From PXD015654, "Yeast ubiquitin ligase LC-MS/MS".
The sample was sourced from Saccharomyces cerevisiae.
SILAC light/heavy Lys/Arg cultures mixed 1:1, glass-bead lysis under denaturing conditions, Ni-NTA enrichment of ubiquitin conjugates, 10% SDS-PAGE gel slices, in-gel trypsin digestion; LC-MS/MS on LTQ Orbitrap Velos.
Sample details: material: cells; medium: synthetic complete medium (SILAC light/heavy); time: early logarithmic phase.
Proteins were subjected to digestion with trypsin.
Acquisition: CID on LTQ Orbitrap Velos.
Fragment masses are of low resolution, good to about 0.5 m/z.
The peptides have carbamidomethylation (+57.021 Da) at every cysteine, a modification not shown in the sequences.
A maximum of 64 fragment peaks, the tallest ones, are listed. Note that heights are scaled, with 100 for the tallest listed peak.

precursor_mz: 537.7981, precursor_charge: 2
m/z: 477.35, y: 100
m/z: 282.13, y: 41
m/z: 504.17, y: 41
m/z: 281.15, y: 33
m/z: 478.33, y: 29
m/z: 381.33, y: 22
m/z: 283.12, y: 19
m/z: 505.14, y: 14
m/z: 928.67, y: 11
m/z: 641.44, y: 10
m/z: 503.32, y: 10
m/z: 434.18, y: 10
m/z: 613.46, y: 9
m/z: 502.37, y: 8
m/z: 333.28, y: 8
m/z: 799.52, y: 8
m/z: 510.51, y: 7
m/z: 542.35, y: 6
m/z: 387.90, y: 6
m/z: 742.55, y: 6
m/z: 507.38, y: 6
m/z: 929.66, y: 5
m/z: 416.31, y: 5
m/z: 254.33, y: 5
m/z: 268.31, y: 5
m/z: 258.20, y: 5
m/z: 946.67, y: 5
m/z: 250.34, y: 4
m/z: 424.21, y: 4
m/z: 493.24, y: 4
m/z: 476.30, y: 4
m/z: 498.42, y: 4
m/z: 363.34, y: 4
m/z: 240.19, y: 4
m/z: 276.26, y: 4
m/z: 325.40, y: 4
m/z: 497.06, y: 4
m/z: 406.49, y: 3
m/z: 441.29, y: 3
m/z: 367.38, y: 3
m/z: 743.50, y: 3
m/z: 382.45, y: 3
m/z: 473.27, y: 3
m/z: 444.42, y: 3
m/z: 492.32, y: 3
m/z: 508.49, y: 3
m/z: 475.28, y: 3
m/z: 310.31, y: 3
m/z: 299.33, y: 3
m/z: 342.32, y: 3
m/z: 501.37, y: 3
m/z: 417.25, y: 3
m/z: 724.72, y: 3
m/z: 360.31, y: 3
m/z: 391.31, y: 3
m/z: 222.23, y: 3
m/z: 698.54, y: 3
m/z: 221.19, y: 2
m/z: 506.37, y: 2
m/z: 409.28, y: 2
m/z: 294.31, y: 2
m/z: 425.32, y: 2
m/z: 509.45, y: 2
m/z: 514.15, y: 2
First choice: RGGVATVTGEK (90%)
Formula: C44H79N15O16; Calculated mass: 1073.5829 Da; Share of listed intensity explained: 18%; Cleavages seen: 6 of 10; Organism: Saccharomyces cerevisiae; Neutral mass: 1073.582 Da; Order not fixed by the main ion series: R1-A5
Fragment matches: 276.26 (y(2)), 333.28 (y(3)), 342.32 (a(4)), 416.31 (y(4)-H2O), 424.21 (b(5)-NH3), 434.18 (y(4)), 441.29 (b(5)), 542.35 (b(6)), 613.46 (a(7)), 641.44 (b(7)), 742.55 (b(8)), 743.50 (b(8) isotope), 799.52 (b(9)), 928.67 (b(10)), 929.66 (b(10) isotope)